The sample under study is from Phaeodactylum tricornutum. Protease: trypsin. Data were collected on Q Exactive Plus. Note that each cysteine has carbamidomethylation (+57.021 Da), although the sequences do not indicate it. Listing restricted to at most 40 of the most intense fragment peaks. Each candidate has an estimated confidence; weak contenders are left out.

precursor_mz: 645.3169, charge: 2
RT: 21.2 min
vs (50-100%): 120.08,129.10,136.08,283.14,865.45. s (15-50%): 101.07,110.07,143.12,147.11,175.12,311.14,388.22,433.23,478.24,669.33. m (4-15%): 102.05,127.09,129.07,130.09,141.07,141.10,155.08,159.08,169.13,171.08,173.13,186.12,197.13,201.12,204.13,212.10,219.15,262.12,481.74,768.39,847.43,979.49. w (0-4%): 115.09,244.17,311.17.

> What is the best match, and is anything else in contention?
1. YFNPVGSHPSGK 99%

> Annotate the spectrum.
136.08: imm Y; 283.14: a2; 129.10: y1-H2O; 120.08: imm F; 865.45: y9; 669.33: y7; 388.22: y4; 311.14: b2; 478.24: internal-PVGSH; 110.07: imm H; 147.11: y1; 433.23: y9++; 130.09: y1-NH3; 979.49: y10; 204.13: y2; 768.39: y8; 169.13: internal-PV-CO; 262.12: internal-FN; 212.10: internal-NP; 481.74: y10-NH3++; 197.13: internal-PV; 186.12: y2-H2O; 847.43: y9-H2O; 311.17: internal-NPV

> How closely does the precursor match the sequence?
We calculate m/z 645.3173, so the error is -0.6 ppm.

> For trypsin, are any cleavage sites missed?
No missed sites.

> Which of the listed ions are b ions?
b2.